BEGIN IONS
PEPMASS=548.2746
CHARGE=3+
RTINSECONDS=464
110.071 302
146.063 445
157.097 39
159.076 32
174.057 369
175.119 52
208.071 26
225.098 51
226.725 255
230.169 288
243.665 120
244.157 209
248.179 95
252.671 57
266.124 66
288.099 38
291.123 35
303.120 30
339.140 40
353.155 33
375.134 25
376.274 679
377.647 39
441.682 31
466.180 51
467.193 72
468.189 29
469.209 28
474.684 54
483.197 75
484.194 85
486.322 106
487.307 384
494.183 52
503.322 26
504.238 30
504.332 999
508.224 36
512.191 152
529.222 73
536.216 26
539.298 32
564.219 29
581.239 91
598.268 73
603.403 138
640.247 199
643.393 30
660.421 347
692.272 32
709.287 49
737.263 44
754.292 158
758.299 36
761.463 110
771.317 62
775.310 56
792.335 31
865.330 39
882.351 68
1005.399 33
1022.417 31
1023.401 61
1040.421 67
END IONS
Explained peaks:
m/z 376.27: y1
m/z 504.33: y2
m/z 252.67: y2^2
m/z 603.40: y3
m/z 660.42: y4
m/z 761.46: y5
m/z 174.06: b1
m/z 288.10: b2
m/z 375.13: b3
m/z 512.19: b4
m/z 640.25: b5
m/z 754.29: b6
m/z 377.65: b6^2
m/z 882.35: b7
m/z 441.68: b7^2
m/z 1040.42: b9
m/z 486.32: y2-H2O
m/z 487.31: y2-NH3
m/z 244.16: y2-NH3^2
m/z 643.39: y4-NH3
m/z 494.18: b4-H2O
m/z 737.26: b6-NH3
m/z 865.33: b7-NH3
m/z 483.20: b8-H2O^2
m/z 1022.42: b9-H2O
m/z 1023.40: b9-NH3
m/z 146.06: a1
m/z 484.19: a4
m/z 157.10: internal-GV
m/z 159.08: internal-TG
m/z 225.10: internal-SH
m/z 266.12: internal-HQ
m/z 339.14: internal-NSH
m/z 353.16: internal-SHQ
m/z 467.19: internal-NSHQ
m/z 508.22: internal-HQNQ
m/z 110.07: immonium H
m/z 230.17: intact tag
m/z 468.19: internal-NSHQ+i
Call: [+42.0106]-MNSHQNQTGVQK[+229.1629] (very strong, 99%)
Mods: acetylation on the N-terminus and a TMT 6/10/11-plex tag on K12 | Formula: C64[13C]4H112N21[15N]O23S | Precursor mass error: -4.6 ppm | Intensity explained: 81% | Bond coverage: 11 of 11 | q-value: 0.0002

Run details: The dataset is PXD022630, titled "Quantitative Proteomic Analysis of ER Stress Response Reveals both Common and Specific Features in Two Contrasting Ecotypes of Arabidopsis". Origin (species): Arabidopsis thaliana. Experimental condition: material: whole seedlings. The protease here was trypsin. Acquired on Q Exactive with HCD.